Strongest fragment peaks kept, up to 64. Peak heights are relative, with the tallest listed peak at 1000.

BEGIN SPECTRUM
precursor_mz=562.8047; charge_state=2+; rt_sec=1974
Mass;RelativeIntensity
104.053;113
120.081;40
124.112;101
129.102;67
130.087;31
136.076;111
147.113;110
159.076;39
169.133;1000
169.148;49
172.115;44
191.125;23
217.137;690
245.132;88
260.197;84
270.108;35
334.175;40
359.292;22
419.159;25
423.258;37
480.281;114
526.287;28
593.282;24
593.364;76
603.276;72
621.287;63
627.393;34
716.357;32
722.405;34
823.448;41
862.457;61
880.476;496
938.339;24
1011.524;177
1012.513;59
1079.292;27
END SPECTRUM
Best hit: IMGTELGYIK (confidence 0.99)
Modifications: none
Molecular formula: C51H85N11O15S
Precursor mass error: +0.1 ppm
Intensity explained: 59%
Cleavages seen: 9 of 9
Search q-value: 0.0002
Order taken from the database: none
Identified fragments: 217.137: a2 | 880.476: y8 | 1011.524: y9 | 480.281: y4 | 104.053: immonium M | 136.076: immonium Y | 147.113: y1 | 245.132: b2 | 260.197: y2 | 593.364: y5 | 129.102: y1-H2O | 862.457: y8-H2O | 823.448: y7 | 334.175: internal LGY | 159.076: internal GT | 423.258: y3 | 722.405: y6 | 130.087: y1-NH3 | 419.159: internal MGTE

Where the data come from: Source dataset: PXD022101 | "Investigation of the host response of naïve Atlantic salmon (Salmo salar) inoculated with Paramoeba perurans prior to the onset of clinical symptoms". Organism of origin: Salmo salar. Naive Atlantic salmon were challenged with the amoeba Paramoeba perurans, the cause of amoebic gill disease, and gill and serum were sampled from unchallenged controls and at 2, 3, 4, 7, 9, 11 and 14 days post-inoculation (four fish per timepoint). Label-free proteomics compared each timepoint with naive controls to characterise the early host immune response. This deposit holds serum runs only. Recorded for this sample: material: blood serum. Proteins were cut into peptides with trypsin. Precursors were fragmented using HCD; instrument: Q Exactive.